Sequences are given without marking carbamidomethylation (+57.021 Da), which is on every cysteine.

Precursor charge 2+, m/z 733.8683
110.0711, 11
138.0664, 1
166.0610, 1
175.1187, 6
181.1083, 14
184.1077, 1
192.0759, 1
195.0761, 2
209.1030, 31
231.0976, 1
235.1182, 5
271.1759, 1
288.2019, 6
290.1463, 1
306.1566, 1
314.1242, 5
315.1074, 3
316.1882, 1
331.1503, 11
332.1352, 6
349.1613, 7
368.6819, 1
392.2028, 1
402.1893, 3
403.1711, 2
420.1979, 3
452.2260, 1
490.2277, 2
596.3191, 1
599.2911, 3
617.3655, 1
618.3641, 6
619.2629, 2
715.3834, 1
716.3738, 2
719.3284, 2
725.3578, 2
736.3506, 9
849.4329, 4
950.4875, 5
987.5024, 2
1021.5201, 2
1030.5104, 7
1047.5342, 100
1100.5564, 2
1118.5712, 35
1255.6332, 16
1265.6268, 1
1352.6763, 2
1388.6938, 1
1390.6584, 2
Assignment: NPHAPTIHFNYR [firm, 99%]
Molecular formula: C67H95N21O17; Calculated mass: 1465.7215 Da; Precursor error: +0.4 ppm; Matched intensity: 87%; Observed mass: 1465.722 Da; Order not shown by the fragments: N10-Y11
Annotation:
* 1047.5342 = y8
* 1118.5712 = y9
* 209.1030 = internal-HA
* 1255.6332 = y10
* 181.1083 = internal-HA-CO
* 331.1503 = b3-H2O
* 110.0711 = imm(H)
* 736.3506 = y5
* 1030.5104 = y8-NH3
* 349.1613 = b3
* 175.1187 = y1
* 332.1352 = b3-NH3
* 950.4875 = y7
* 235.1182 = internal-PH
* 849.4329 = y6
* 599.2911 = y4
* 420.1979 = b4
* 402.1893 = b4-H2O
* 1100.5564 = y9-H2O
* 1352.6763 = y11
* 195.0761 = b2-NH3
* 719.3284 = y5-NH3
* 403.1711 = b4-NH3
* 725.3578 = precursor-NH3 2+
* 184.1077 = a2
* 452.2260 = y3
* 306.1566 = internal-PHA
* 392.2028 = a4
* 596.3191 = internal-PTIHF

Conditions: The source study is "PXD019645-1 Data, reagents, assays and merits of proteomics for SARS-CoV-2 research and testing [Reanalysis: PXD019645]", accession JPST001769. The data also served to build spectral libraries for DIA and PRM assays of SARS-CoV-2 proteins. enzyme=trypsin. Source instrument: Orbitrap Fusion Lumos.